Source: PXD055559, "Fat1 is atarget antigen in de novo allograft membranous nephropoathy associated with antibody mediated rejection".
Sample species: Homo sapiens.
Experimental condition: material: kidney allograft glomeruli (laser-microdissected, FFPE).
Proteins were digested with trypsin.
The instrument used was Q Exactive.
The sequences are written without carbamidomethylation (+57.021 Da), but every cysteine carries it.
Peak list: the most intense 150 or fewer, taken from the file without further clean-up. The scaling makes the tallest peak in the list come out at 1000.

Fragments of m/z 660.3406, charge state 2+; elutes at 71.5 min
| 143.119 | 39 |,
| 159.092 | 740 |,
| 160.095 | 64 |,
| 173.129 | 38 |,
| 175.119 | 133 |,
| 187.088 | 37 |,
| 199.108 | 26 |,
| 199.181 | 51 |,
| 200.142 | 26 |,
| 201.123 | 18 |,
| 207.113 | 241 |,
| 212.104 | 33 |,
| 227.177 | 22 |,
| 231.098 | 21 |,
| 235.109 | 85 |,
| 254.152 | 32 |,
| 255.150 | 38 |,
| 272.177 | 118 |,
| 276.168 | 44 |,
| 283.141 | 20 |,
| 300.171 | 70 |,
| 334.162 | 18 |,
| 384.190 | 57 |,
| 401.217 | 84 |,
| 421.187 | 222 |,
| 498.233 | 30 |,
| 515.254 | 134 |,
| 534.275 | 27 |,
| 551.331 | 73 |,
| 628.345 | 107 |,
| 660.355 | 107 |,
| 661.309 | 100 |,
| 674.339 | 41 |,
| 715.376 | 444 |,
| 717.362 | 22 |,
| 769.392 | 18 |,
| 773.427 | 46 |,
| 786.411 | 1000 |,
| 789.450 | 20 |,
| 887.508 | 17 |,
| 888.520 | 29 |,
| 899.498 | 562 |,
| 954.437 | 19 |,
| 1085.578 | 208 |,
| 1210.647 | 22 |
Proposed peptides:
1. SFWLASLNPER, probability 0.99
Mods: none | Chemical formula: C61H90N16O17 | Calculated mass: 1318.6670 Da | Explained intensity: 84% | Bonds covered: 8 of 10 | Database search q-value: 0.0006 | From protein: Collagen alpha-3(IV) chain (COL4A3, Q01955) | Position in protein: 1630-1640 | Species: Homo sapiens | Neutral mass: 1318.667 Da | Order taken from the database: S1-F2, P9-E10
Peaks accounted for: y1 175.119 | y3 401.217 | y4 515.254 | y5 628.345 | y6 715.376 | y7 786.411 | y8 899.498 | y9 1085.578 | b2 235.109 | b3 421.187 | b4 534.275 | y3-NH3 384.190 | y4-NH3 498.233 | y7-NH3 769.392 | b6-H2O 674.339 | a2 207.113 | internal-SL-CO 173.129 | internal-SL 201.123 | internal-NP 212.104 | internal-WL-CO 272.177 | internal-WL 300.171 | immonium W 159.092 | immonium W iso1 160.095